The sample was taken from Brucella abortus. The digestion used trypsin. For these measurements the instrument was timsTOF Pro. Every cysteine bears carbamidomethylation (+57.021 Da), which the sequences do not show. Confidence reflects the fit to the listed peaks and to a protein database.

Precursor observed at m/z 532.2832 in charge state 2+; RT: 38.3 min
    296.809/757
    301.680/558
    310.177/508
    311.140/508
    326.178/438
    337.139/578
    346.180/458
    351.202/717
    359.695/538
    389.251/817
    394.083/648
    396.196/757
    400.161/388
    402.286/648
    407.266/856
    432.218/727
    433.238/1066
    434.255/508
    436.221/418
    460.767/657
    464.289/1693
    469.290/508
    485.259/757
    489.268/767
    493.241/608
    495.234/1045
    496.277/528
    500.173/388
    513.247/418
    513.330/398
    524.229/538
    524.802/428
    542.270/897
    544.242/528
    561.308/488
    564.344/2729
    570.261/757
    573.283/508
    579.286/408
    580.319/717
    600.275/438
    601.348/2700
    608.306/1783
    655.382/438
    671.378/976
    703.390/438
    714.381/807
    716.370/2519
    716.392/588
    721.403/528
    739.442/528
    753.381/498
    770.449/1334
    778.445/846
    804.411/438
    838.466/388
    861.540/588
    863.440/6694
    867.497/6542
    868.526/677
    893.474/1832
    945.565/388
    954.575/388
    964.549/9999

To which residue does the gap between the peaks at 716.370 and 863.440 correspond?
The difference is 147.070, which corresponds to phenylalanine (F), residue mass 147.068.

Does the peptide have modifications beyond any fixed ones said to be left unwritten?
Modifications to report: none.

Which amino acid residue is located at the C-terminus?
K, that is, lysine.

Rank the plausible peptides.
  SLFDHIGFK: 0.99

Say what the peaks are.
m/z 863.440: y(7)
m/z 601.348: y(5)
m/z 716.370: y(6)
m/z 464.289: y(4)
m/z 432.218: y(7)^2+
m/z 351.202: y(3)
m/z 600.275: b(5)
m/z 513.247: internal LFDH
m/z 400.161: internal FDH

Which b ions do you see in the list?
b5.

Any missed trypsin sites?
Missed sites: 0.

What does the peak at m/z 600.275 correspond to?
That's b(5) at m/z 600.275, in other words the first 5 residues (SLFDH), charge 1+.